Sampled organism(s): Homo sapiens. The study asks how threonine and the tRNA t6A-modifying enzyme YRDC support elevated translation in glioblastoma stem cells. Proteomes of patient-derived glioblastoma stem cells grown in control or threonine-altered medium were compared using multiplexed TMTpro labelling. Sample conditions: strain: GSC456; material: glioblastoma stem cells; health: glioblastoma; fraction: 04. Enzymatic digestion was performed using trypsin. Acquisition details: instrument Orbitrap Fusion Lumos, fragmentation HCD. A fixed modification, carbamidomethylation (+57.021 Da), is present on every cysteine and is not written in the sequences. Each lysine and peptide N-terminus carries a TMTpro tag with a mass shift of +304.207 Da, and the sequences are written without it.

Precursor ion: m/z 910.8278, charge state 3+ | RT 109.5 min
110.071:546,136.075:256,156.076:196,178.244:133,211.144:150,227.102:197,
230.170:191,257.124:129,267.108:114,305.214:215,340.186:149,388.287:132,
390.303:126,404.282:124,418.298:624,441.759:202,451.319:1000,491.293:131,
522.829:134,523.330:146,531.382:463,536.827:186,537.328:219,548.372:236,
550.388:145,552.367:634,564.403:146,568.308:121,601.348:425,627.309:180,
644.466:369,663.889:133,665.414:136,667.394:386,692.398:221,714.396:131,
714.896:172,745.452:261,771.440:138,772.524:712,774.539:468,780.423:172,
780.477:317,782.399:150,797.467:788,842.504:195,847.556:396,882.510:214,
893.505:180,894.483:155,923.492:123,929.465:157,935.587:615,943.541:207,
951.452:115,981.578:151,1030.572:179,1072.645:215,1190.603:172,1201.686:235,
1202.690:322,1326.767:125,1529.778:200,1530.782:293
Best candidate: LLIQYHEPELCSYLDTK (very high, 99%)
Mass error: +0.7 ppm
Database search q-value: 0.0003
Order taken from the database: P8-E9
Peak assignments: 110.071 immonium H, 136.075 immonium Y, 227.102 int. EP, 267.108 int. HE, 305.214 whole tag, 340.186 int. PEL, 390.303 a1, 418.298 b1, 451.319 y1, 531.382 b2, 536.827 b6^2+, 537.328 b6^2+ M+1, 552.367 y2, 601.348 b7^2+, 644.466 b3, 667.394 y3, 714.396 b9^2+, 714.896 b9^2+ M+1, 772.524 b4, 780.477 y4, 935.587 b5, 943.541 y5, 1030.572 y6, 1072.645 b6, 1190.603 y7, 1201.686 b7, 1202.690 b7 M+1, 1529.778 y10, 1530.782 y10 M+1
Likely interfering peptide: NQVVHVPLEAYDSSLPLIK (3+), giving 564.403 y2, 745.452 b4, 774.539 y4, 882.510 b5, 981.578 b6